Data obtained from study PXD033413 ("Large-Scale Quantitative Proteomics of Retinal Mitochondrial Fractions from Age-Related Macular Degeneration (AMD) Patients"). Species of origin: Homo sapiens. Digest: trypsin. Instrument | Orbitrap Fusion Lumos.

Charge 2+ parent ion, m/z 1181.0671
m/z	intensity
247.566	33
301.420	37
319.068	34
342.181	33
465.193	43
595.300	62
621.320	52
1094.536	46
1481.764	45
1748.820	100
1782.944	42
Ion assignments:
| m/z | ion |
|---|---|
| 621.320 | y5 |
| 1094.536 | y9 |
| 1748.820 | y15 |
| 595.300 | b5-H2O |
Shortlist:
- QFHSIPATWQALMDNPYDVK (60%)
Precursor neutral mass: 2360.120 Da